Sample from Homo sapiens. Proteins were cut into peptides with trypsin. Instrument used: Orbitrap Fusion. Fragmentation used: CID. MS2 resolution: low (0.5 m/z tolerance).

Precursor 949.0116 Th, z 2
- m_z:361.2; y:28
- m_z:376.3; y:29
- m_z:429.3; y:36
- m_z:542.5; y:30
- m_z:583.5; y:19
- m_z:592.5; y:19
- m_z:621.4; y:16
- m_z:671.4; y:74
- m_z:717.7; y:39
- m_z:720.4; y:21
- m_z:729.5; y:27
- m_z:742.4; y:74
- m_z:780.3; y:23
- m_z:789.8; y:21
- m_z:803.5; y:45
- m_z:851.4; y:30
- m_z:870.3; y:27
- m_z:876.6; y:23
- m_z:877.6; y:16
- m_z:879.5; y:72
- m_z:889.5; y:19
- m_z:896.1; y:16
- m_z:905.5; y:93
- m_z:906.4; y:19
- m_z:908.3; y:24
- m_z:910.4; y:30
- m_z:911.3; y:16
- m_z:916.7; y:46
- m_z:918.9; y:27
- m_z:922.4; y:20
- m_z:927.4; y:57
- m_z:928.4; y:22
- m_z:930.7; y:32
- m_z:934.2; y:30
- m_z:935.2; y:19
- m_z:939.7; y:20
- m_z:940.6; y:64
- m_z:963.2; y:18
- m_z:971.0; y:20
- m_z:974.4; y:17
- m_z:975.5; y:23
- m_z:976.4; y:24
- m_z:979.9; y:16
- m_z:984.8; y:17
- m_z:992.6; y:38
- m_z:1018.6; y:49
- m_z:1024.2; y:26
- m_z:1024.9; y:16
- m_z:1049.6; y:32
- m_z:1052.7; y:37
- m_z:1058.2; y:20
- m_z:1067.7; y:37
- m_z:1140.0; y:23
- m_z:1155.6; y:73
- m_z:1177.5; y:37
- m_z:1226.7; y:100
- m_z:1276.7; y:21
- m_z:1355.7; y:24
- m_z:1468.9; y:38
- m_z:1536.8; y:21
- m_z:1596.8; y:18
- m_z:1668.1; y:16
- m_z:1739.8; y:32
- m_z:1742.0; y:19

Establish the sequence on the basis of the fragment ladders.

From precursor m/z 949.0116 and charge 2+, the neutral mass comes to 1896.009 Da.

The y ladder begins at 19.018 (water plus a proton) and is read from the C-terminus:
y ion 361.2: +342.2 = a gap consistent with R + W
y ion 621.4: +260.2 = a gap consistent with E + M, or F + L/I, or L/I + M(+15.99), or P + Y
y ion 720.4: +99.0 = V
y ion 905.5: +185.1 = a gap consistent with A + N, or G + Q
y ion 1018.6: +113.1 = L/I
y ion 1155.6: +137.0 = H
y ion 1226.7: +71.1 = A
y ion 1355.7: +129.0 = E
y ion 1468.9: +113.2 = L/I
y ion 1596.8: +127.9 = Q
From the final y ion to the full peptide (MH+): 300.2 = A with the terminal +229.16

We read the b series from the N-terminus, starting from a proton (1.007):
b2 429.3: +428.3 = a gap consistent with A + Q, after taking off the terminal +229.16
b3 542.5: +113.2 = L/I
b4 671.4: +128.9 = E
b5 742.4: +71.0 = A
b6 879.5: +137.1 = H
b7 992.6: +113.1 = L/I
b8 1049.6: +57.0 = G
b9 1177.5: +127.9 = Q
b10 1276.7: +99.2 = V
b12 1536.8: +260.1 = a gap consistent with E + M, or F + L/I, or L/I + M(+15.99), or P + Y
Subtract the last b ion from the whole peptide (MH+, less water): 342.2 = a gap consistent with R + W

Sequence with mass gaps: [TMT6plex]-AQLEAHLGQV{260.1}{342.2}. I and L are not distinguished.

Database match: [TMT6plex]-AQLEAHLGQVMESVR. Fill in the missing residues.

ME accounts for the 260.1 gap (calc. 260.083).
SVR accounts for the 342.2 gap (calc. 342.202).
Total: 1896.009 Da calculated, 1896.009 Da from the precursor.

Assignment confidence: very high, 99%
Peak annotations: 361.2 is y3, 429.3 is b2, 542.5 is b3, 621.4 is y5, 671.4 is b4, 720.4 is y6, 742.4 is b5, 879.5 is b6, 905.5 is y8, 906.4 is y8 M+1, 975.5 is b7-NH3, 992.6 is b7, 1018.6 is y9, 1049.6 is b8, 1155.6 is y10, 1177.5 is b9, 1226.7 is y11, 1276.7 is b10, 1355.7 is y12, 1468.9 is y13, 1536.8 is b12, 1596.8 is y14